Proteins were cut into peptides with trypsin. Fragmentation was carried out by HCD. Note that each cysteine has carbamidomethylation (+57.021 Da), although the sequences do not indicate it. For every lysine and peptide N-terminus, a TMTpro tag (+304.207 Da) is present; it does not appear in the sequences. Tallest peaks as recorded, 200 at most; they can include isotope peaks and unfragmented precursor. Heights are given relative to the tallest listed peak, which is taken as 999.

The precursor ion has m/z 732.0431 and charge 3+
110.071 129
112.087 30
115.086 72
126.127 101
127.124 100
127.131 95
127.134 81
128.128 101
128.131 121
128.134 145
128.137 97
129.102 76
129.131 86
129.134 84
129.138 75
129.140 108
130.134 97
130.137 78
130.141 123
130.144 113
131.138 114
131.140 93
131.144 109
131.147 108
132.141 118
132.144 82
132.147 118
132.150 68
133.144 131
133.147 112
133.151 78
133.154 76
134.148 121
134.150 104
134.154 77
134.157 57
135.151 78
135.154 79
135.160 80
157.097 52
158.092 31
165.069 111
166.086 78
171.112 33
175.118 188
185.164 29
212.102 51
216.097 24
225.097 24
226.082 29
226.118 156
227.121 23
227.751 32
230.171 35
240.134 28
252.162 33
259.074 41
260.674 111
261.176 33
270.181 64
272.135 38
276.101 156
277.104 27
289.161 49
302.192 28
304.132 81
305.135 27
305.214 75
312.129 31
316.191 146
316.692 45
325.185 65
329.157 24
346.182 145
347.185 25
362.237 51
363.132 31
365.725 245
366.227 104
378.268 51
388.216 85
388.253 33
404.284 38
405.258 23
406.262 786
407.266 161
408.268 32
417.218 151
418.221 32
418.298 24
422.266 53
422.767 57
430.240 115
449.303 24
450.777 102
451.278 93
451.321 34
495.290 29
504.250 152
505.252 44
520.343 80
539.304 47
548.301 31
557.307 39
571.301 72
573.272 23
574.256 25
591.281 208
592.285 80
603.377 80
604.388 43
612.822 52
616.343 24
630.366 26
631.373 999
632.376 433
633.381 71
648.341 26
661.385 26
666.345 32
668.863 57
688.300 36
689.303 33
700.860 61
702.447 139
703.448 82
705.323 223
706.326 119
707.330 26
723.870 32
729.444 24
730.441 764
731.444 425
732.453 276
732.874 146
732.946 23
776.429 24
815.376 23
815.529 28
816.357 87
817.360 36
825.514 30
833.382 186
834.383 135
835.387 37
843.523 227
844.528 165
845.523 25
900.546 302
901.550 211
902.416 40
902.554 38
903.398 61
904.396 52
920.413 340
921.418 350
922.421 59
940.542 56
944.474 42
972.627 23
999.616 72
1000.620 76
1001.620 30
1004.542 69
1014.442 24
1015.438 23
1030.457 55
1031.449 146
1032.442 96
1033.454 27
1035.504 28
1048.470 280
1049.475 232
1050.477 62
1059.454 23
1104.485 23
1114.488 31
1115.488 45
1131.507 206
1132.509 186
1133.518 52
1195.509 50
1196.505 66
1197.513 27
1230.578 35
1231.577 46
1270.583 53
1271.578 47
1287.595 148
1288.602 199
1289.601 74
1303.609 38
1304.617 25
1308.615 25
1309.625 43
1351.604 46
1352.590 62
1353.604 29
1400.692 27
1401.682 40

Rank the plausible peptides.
{"TPQVIGVM(ox)QSQNSSAGNR": "secure, 99%"}

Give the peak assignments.
* 631.373 = b3
* 406.262 = b1
* 730.441 = b4
* 632.376 = b3 iso1
* 731.444 = b4 iso1
* 921.418 = y9 iso1
* 920.413 = y9
* 900.546 = b6
* 1048.470 = y10
* 732.453 = b4 iso2
* 1049.475 = y10 iso1
* 843.523 = b5
* 705.323 = y7
* 901.550 = b6 iso1
* 591.281 = y6
* 1131.507 = y11-CH4SO
* 1288.602 = y13-CH4SO iso1
* 175.118 = y1
* 1132.509 = y11-CH4SO iso1
* 833.382 = y8
* 844.528 = b5 iso1
* 407.266 = b1 iso1
* 276.101 = internal-M(ox)Q
* 226.118 = internal-PQ
* 504.250 = y5
* 417.218 = y4
* 1287.595 = y13-CH4SO
* 1031.449 = y10-NH3
* 128.134 = tag reporter
* 346.182 = y3
* 702.447 = a4
* 834.383 = y8 iso1
* 133.144 = tag reporter
* 130.141 = tag reporter
* 134.148 = tag reporter
* 128.131 = tag reporter
* 706.326 = y7 iso1
* 132.147 = tag reporter
* 132.141 = tag reporter
* 131.138 = tag reporter
* 130.144 = tag reporter
* 133.147 = tag reporter
* 131.144 = tag reporter
* 131.147 = tag reporter
* 129.140 = tag reporter
* 134.150 = tag reporter
* 128.128 = tag reporter
* 126.127 = tag reporter
* 127.124 = tag reporter
* 128.137 = tag reporter
* 130.134 = tag reporter
* 127.131 = tag reporter
* 131.140 = tag reporter
* 816.357 = y8-NH3
* 129.131 = tag reporter
* 129.134 = tag reporter
* 703.448 = a4 iso1
* 132.144 = tag reporter
* 304.132 = internal-GVM(ox)
* 127.134 = tag reporter
* 592.285 = y6 iso1
* 135.160 = tag reporter
* 603.377 = a3
* 135.154 = tag reporter
* 133.151 = tag reporter
* 130.137 = tag reporter
* 135.151 = tag reporter
* 134.154 = tag reporter
* 133.154 = tag reporter
* 129.102 = internal-GV-CO
* 1000.620 = b7 iso1
* 305.214 = whole tag
* 129.138 = tag reporter
* 1289.601 = y13-CH4SO iso2
* 999.616 = b7
* 633.381 = b3 iso2
* 132.150 = tag reporter
* 1196.505 = y11 iso1
* 325.185 = internal-PQV
* 270.181 = internal-VIG
* 1050.477 = y10 iso2
* 903.398 = y9-NH3
* 922.421 = y9 iso2
* 134.157 = tag reporter
* 1030.457 = y10-H2O
* 157.097 = internal-GV
* 904.396 = y9-NH3 iso1
* 1133.518 = y11-CH4SO iso2
* 378.268 = a1
* 1195.509 = y11
* 289.161 = y2
* 1351.604 = y13
* 1231.577 = y12-CH4SO iso1
* 505.252 = y5 iso1
* 902.416 = y9-H2O
* 902.554 = b6 iso2
* 272.135 = y2-NH3
* 835.387 = y8 iso2
* 688.300 = y7-NH3
* 817.360 = y8-NH3 iso1
* 1230.578 = y12-CH4SO
* 171.112 = internal-IG
* 689.303 = y7-NH3 iso1
* 418.221 = y4 iso1
* 408.268 = b1 iso2
* 363.132 = internal-M(ox)QS
* 158.092 = y1-NH3
* 112.087 = R-NH3 immonium
* 1001.620 = b7 iso2
* 825.514 = b5-H2O
* 495.290 = internal-PQVIG
* 815.529 = a5
* 277.104 = internal-M(ox)Q iso1
* 305.135 = internal-GVM(ox) iso1
* 1197.513 = y11 iso2
* 1400.692 = y14-CH4SO
* 707.330 = y7 iso2
* 574.256 = y6-NH3
* 347.185 = y3 iso1
* 329.157 = y3-NH3
* 216.097 = internal-QS
* 227.121 = internal-PQ iso1
* 573.272 = y6-H2O
* 815.376 = y8-H2O